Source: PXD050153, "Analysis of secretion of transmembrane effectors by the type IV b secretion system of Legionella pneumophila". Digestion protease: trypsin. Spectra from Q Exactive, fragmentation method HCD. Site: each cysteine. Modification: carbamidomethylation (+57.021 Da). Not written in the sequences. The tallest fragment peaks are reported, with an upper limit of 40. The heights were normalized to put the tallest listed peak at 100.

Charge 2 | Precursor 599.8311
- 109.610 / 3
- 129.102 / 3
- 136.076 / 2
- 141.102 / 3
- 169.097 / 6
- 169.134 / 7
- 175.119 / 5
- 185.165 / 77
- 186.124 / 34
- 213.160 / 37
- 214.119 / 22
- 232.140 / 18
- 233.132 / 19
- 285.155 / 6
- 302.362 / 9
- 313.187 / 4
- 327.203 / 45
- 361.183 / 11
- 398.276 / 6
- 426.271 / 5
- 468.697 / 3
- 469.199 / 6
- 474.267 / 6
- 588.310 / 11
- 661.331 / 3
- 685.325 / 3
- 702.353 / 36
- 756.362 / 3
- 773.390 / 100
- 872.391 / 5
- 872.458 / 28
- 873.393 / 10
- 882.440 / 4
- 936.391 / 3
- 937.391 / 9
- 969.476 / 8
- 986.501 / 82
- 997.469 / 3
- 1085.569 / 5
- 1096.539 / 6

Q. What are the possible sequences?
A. LVNVANNIEGR [secure]

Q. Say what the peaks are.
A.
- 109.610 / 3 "n/a"
- 129.102 / 3 "n/a"
- 136.076 / 2 "n/a"
- 141.102 / 3 "n/a"
- 169.097 / 6 "n/a"
- 169.134 / 7 "n/a"
- 175.119 / 5 "y(1)+"
- 185.165 / 77 "a(2)+"
- 186.124 / 34 "internal VN-CO"
- 213.160 / 37 "b(2)+"
- 214.119 / 22 "internal VN"
- 232.140 / 18 "y(2)+"
- 233.132 / 19 "n/a"
- 285.155 / 6 "internal NVA"
- 302.362 / 9 "n/a"
- 313.187 / 4 "internal VNV"
- 327.203 / 45 "b(3)+"
- 361.183 / 11 "y(3)+"
- 398.276 / 6 "a(4)+"
- 426.271 / 5 "b(4)+"
- 468.697 / 3 "n/a"
- 469.199 / 6 "n/a"
- 474.267 / 6 "y(4)+"
- 588.310 / 11 "y(5)+"
- 661.331 / 3 "n/a"
- 685.325 / 3 "y(6)-NH3+"
- 702.353 / 36 "y(6)+"
- 756.362 / 3 "y(7)-NH3+"
- 773.390 / 100 "y(7)+"
- 872.391 / 5 "n/a"
- 872.458 / 28 "y(8)+"
- 873.393 / 10 "n/a"
- 882.440 / 4 "n/a"
- 936.391 / 3 "n/a"
- 937.391 / 9 "n/a"
- 969.476 / 8 "y(9)-NH3+"
- 986.501 / 82 "y(9)+"
- 997.469 / 3 "n/a"
- 1085.569 / 5 "y(10)+"
- 1096.539 / 6 "n/a"